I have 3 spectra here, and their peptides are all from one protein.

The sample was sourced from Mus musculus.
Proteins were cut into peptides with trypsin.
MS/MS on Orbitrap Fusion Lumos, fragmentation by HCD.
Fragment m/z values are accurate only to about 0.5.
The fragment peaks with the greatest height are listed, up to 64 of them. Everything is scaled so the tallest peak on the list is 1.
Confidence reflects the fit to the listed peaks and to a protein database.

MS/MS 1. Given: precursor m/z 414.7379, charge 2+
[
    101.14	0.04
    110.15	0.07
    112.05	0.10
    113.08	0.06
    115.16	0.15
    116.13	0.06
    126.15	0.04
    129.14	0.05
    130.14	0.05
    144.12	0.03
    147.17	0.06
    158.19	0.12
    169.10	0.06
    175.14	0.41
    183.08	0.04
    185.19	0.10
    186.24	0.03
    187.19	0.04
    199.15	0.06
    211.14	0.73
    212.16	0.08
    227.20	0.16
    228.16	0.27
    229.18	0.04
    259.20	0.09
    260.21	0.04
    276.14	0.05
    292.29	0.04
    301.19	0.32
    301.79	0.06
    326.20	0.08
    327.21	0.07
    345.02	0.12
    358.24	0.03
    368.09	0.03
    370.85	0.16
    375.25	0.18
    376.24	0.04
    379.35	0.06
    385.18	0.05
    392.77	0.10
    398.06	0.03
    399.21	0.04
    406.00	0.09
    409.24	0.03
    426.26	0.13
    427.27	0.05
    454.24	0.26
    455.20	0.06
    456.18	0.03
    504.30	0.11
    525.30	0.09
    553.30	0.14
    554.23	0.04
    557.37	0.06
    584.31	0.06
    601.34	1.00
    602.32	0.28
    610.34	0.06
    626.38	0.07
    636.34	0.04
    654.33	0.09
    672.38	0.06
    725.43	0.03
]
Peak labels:
  175.14 y1 +R
  276.14 y2 +T
  375.25 y3 +V
  504.30 y4 +E
  601.34 y5 +P
  301.19 y5^2+
  228.16 b2 +AR
  454.24 b4 +PE
  553.30 b5 +V
  654.33 b6 +T
  158.19 y1-NH3
  259.20 y2-NH3
  358.24 y3-NH3
  584.31 y5-NH3
  211.14 b2-NH3
  636.34 b6-H2O
  426.26 a4
  525.30 a5
  626.38 a6
  406.00 precursor-H2O^2+
  376.24 y3 M+1
  455.20 b4 M+1
  554.23 b5 M+1
  602.32 y5 M+1
Peptide candidates:
#1 ARPEVTR (confidence 99%)

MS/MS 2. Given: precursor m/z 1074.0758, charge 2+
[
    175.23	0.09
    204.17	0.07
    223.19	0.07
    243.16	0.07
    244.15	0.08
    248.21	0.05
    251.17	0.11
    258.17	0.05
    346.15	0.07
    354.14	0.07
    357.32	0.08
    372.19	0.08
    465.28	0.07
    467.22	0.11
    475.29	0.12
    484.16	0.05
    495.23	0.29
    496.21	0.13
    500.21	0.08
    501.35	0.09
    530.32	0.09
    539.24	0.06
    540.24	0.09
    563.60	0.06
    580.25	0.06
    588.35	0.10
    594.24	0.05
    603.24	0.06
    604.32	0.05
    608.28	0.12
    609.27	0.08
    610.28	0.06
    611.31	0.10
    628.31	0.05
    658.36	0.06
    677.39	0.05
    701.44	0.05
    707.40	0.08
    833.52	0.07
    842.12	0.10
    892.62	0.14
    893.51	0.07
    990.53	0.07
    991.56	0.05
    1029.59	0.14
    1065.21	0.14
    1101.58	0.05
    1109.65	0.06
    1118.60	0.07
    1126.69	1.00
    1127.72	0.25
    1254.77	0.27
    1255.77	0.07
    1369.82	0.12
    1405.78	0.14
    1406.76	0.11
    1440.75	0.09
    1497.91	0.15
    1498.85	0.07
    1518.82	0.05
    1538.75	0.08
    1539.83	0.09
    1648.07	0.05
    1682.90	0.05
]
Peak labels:
  175.23 y1 +R
  530.32 y4 +IIE
  677.39 y5 +F
  833.52 y7 +GV
  1029.59 y9 +PV
  1126.69 y10 +P
  1254.77 y11 +K
  1369.82 y12 +D
  1440.75 y13 +A
  1497.91 y14 +G
  1682.90 y16 +GQ
  842.12 y16^2+
  892.62 y17^2+ +T
  251.17 b2 +YS
  465.28 b4 +IT
  707.40 b7 +GQG
  1118.60 b11
  608.28 b12^2+ +P
  1109.65 y10-NH3
  346.15 b3-H2O
  1101.58 b11-NH3
  223.19 a2
  1065.21 precursor-H2O^2+
  1127.72 y10 M+1
  1255.77 y11 M+1
  1498.85 y14 M+1
Peptide candidates:
#1 YSITGQGADKPPVGVFIIER (confidence 99%)

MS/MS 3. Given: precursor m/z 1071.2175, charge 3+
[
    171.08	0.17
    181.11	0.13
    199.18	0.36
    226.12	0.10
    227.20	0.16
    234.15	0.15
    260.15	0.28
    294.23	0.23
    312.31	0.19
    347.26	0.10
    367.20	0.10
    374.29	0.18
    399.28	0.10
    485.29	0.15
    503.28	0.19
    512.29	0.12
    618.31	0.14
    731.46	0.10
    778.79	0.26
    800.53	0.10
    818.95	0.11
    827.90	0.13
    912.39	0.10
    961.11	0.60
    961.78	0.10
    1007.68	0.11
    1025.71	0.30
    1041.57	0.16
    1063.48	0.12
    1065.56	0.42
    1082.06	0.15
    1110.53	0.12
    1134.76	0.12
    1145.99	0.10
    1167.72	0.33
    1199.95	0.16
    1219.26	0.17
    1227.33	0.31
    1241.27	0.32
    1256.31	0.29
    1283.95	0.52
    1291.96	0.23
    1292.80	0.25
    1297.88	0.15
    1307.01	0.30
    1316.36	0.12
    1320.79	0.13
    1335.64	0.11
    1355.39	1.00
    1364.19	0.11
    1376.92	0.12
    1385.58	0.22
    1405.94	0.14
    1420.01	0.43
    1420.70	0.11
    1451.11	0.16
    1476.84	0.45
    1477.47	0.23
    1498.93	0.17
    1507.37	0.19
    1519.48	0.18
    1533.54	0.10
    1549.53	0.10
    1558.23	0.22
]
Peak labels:
  260.15 y2 +LK
  374.29 y3 +N
  503.28 y4 +E
  618.31 y5 +D
  731.46 y6 +I
  1385.58 y24^2+
  1451.11 y25^2+ +M
  1507.37 y26^2+ +L
  1558.23 y27^2+ +T
  199.18 b2 +PT
  312.31 b3 +L
  961.11 b17^2+
  1025.71 b18^2+ +E
  1082.06 b19^2+ +I
  1110.53 b20^2+ +G
  1167.72 b21^2+ +N
  1241.27 b22^2+ +F
  1297.88 b23^2+ +I
  1355.39 b24^2+ +D
  1420.01 b25^2+ +E
  1476.84 b26^2+ +N
  1533.54 b27^2+ +L
  485.29 y4-H2O
  800.53 y14-H2O^2+
  181.11 b2-H2O
  294.23 b3-H2O
  512.29 b5-H2O
  171.08 a2
  1291.96 y11 or y22^2+
  1065.56 precursor-H2O^3+
Peptide candidates:
#1 PTLMSVPQYRPRPANPDEIGNFIDENLK (confidence 90%)

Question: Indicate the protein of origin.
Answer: Cadherin-1 (Cdh1, P09803).

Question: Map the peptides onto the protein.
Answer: YSITGQGADKPPVGVFIIER (192-211), ARPEVTR (780-786), PTLMSVPQYRPRPANPDEIGNFIDENLK (791-818).

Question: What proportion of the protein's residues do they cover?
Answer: Together they cover 55 out of 884 residues (6%).